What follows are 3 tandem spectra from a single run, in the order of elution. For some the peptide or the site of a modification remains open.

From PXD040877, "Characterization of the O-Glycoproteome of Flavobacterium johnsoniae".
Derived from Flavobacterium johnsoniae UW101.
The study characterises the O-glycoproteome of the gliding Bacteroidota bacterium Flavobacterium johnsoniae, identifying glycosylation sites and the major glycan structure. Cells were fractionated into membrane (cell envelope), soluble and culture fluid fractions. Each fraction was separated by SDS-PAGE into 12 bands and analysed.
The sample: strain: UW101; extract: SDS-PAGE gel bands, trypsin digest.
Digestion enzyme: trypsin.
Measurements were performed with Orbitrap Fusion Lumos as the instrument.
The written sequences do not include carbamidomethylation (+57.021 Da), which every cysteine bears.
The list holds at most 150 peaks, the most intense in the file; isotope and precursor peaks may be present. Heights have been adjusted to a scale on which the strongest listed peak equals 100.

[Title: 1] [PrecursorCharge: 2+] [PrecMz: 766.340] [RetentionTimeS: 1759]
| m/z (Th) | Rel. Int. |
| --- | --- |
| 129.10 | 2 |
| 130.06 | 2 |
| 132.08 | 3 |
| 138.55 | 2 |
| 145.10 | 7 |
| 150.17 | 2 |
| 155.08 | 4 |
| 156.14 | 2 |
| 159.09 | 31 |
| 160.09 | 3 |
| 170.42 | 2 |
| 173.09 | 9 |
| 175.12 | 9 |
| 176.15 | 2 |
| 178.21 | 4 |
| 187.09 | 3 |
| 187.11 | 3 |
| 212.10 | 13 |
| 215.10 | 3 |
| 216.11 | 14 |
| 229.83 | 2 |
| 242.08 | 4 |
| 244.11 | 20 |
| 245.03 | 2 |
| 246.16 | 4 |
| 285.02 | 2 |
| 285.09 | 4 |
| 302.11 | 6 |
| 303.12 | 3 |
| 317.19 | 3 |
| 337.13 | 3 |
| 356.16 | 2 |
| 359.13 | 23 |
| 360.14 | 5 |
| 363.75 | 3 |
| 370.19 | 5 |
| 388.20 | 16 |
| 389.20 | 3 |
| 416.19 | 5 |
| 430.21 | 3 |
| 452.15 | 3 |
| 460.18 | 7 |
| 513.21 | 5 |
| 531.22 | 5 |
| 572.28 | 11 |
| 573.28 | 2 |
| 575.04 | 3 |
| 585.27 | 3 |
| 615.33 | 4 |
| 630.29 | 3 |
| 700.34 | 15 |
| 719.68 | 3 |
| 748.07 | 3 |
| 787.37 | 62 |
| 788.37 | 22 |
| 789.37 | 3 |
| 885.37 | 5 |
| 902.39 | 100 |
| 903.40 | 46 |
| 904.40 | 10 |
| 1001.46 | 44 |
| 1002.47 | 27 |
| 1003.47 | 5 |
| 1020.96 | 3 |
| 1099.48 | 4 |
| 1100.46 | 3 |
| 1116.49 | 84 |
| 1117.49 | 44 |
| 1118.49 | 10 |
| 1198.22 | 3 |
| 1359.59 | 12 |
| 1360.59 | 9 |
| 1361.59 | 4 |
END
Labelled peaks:
y1: 175.12
y2: 246.16
y3: 317.19
y6: 572.28
y7: 700.34
y8: 787.37
y9: 902.39
y10: 1001.46
y11: 1116.49
y13: 1359.59
b2: 173.09
b4: 416.19
b5: 531.22
b6: 630.29
y9-NH3: 885.37
b2-H2O: 155.08
b3-H2O: 212.10
b5-H2O: 513.21
a2: 145.10
a4: 388.20
int. DV-CO: 187.11
int. DV: 215.10
int. GW-CO: 216.11
int. GW: 244.11
int. WD: 302.11
int. GWD: 359.13
int. TGWD: 460.18
W immonium: 159.09
W immonium M+1: 160.09
int. WD M+1: 303.12
int. GWD M+1: 360.14
a4 M+1: 389.20
y6 M+1: 573.28
y8 M+1: 788.37
y8 M+2: 789.37
y9 M+1: 903.40
y9 M+2: 904.40
y10 M+1: 1002.47
y10 M+2: 1003.47
y11 M+1: 1117.49
y11 M+2: 1118.49
y13 M+1: 1360.59
y13 M+2: 1361.59
Suggested sequence: ATGWDVDSQN[-17.0265]GTAAR (fair)

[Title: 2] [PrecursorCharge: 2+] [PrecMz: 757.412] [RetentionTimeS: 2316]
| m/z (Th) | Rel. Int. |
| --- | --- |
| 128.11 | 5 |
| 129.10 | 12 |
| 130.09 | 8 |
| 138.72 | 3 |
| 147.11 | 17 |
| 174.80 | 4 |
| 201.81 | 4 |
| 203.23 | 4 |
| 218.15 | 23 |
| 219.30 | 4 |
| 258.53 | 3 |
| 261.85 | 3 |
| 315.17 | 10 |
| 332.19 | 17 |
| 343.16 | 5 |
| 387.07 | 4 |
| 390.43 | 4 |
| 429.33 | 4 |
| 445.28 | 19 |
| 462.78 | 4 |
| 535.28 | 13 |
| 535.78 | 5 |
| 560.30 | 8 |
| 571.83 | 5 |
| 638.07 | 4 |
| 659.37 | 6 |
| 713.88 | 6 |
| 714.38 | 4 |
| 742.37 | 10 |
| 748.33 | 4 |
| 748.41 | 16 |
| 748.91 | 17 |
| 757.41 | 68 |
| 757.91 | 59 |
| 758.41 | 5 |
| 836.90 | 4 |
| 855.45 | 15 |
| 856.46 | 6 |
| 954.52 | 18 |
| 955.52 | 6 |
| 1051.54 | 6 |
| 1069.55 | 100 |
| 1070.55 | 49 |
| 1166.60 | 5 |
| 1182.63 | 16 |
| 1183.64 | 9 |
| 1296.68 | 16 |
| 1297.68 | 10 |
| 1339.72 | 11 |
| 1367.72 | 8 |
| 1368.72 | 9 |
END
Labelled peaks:
y1: 147.11
y2: 218.15
y3: 332.19
y4: 445.28
y5: 560.30
y6: 659.37
y10 2+: 571.83
b6: 742.37
b7: 855.45
b8: 954.52
b9: 1069.55
b9 2+: 535.28
b10: 1182.63
b11: 1296.68
b12: 1367.72
y1-H2O: 129.10
y1-NH3: 130.09
y3-NH3: 315.17
b9-H2O: 1051.54
a1: 128.11
a12: 1339.72
prec-H2O 2+: 748.41
prec 2+: 757.41
int. DIN: 343.16
b9 2+ M+1: 535.78
prec-H2O 2+ M+1: 748.91
prec 2+ M+1: 757.91
prec 2+ M+2: 758.41
b7 M+1: 856.46
b8 M+1: 955.52
b9 M+1: 1070.55
b10 M+1: 1183.64
b11 M+1: 1297.68
b12 M+1: 1368.72
Suggested sequence: [+42.0106]-ITDRDVIVDINAK (fair)

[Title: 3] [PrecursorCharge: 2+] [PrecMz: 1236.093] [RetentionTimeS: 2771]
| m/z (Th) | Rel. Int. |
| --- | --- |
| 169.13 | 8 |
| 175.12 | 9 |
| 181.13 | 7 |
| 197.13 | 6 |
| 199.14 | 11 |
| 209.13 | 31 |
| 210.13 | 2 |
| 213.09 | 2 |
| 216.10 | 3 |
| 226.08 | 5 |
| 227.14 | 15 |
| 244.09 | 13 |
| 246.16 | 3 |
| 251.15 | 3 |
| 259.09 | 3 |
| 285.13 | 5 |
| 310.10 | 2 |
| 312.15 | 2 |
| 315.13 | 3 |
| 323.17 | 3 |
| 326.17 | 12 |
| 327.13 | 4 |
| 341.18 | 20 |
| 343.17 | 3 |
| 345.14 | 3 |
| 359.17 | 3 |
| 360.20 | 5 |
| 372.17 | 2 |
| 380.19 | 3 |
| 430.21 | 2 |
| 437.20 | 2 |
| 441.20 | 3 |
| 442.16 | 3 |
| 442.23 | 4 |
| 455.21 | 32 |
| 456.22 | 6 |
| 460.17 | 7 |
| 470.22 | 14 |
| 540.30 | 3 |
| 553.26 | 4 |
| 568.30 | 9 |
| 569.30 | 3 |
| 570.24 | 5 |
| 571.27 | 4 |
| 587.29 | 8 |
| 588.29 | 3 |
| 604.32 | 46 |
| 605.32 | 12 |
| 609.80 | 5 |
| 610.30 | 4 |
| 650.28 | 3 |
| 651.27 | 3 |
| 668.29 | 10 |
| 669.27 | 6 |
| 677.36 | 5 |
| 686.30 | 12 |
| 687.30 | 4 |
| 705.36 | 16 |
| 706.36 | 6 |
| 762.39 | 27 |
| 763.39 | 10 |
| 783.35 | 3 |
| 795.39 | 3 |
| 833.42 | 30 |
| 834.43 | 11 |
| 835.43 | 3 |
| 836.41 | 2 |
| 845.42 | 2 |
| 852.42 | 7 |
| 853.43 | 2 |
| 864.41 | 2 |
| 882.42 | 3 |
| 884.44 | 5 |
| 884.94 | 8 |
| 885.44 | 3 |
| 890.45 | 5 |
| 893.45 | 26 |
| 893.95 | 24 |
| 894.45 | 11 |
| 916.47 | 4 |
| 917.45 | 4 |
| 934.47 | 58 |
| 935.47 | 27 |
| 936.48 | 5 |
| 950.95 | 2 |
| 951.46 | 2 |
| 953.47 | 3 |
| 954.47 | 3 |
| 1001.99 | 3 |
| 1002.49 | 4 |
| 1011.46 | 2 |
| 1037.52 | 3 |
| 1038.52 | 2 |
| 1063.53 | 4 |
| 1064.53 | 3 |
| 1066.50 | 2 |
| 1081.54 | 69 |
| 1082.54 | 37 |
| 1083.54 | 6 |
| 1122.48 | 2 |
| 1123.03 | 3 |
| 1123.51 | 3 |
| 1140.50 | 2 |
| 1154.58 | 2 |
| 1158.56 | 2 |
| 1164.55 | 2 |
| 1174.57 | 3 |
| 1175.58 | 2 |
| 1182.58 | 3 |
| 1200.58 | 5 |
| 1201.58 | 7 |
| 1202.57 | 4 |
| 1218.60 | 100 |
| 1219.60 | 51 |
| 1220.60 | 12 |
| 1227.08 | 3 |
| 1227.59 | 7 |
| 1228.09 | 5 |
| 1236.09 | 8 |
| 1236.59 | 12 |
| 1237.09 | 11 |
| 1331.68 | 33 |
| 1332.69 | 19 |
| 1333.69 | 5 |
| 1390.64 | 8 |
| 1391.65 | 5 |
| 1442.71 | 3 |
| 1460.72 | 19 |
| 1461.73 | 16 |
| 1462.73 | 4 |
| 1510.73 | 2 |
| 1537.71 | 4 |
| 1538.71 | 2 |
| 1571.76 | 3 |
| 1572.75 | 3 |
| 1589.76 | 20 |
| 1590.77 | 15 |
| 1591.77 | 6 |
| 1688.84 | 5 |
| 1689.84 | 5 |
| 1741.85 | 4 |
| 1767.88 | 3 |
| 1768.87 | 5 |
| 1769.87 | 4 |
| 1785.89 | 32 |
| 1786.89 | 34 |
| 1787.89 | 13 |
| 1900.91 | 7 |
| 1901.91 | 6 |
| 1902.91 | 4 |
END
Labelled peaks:
y1: 175.12
y2: 246.16
y3: 360.20
y5: 604.32
y6: 705.36
y7: 762.39
y8: 833.42
y9: 934.47
y10: 1081.54
y11: 1218.60
y11 2+: 609.80
y12: 1331.68
y13: 1460.72
y14: 1589.76
y14 2+: 795.39
y15: 1688.84
y16: 1785.89
y16 2+: 893.45
y17: 1900.91
y17 2+: 950.95
y20 2+: 1123.03
b2: 227.14
b3: 341.18
b4: 470.22
b5: 571.27
b6: 686.30
b7: 783.35
b8: 882.42
b9: 1011.46
b10: 1140.50
b12: 1390.64
b13: 1537.71
y3-NH3: 343.17
y5-NH3: 587.29
y9-H2O: 916.47
y10-H2O: 1063.53
y11-H2O: 1200.58
y11-NH3: 1201.58
y13-H2O: 1442.71
y14-H2O: 1571.76
y15-NH3 2+: 836.41
y16-H2O: 1767.88
y16-NH3: 1768.87
y16-H2O 2+: 884.44
b2-H2O: 209.13
b3-H2O: 323.17
b5-H2O: 553.26
b6-H2O: 668.29
b6-NH3: 669.27
b8-H2O: 864.41
a2: 199.14
a4: 442.23
prec-H2O 2+: 1227.08
prec-NH3 2+: 1227.59
prec 2+: 1236.09
int. PV-CO: 169.13
int. PV: 197.13
int. DP: 213.09
int. NE-CO: 216.10
int. NE-H2O: 226.08
int. NE: 244.09
int. IH: 251.15
int. EE: 259.09
int. HF: 285.13
int. DPV: 312.15
int. ANE: 315.13
int. PVE: 326.17
int. NET-H2O: 327.13
int. NET: 345.14
int. PFN: 359.17
int. EEI: 372.17
int. EIH: 380.19
int. PFNA: 430.21
int. DPVE: 441.20
int. PVEE: 455.21
int. NETD: 460.17
int. PVEEI: 568.30
b2-H2O M+1: 210.13
int. PVEE M+1: 456.22
int. PVEEI M+1: 569.30
y5-NH3 M+1: 588.29
y5 M+1: 605.32
y11 2+ M+1: 610.30
b6 M+1: 687.30
y6 M+1: 706.36
y7 M+1: 763.39
y8 M+1: 834.43
y8 M+2: 835.43
y16-H2O 2+ M+1: 884.94
y16-H2O 2+ M+2: 885.44
y16 2+ M+1: 893.95
y16 2+ M+2: 894.45
y9 M+1: 935.47
y9 M+2: 936.48
y17 2+ M+1: 951.46
y10-H2O M+1: 1064.53
y10 M+1: 1082.54
y10 M+2: 1083.54
y11-NH3 M+1: 1202.57
y11 M+1: 1219.60
y11 M+2: 1220.60
prec-NH3 2+ M+1: 1228.09
prec 2+ M+1: 1236.59
prec 2+ M+2: 1237.09
y12 M+1: 1332.69
y12 M+2: 1333.69
b12 M+1: 1391.65
y13 M+1: 1461.73
y13 M+2: 1462.73
b13 M+1: 1538.71
y14-H2O M+1: 1572.75
y14 M+1: 1590.77
y14 M+2: 1591.77
y15 M+1: 1689.84
y16-NH3 M+1: 1769.87
y16 M+1: 1786.89
y16 M+2: 1787.89
y17 M+1: 1901.91
y17 M+2: 1902.91
Suggested sequence: [+42.0106]-LANETDPVEEIHFTAGTPFNAR (good)
Protein's organism: Flavobacterium johnsoniae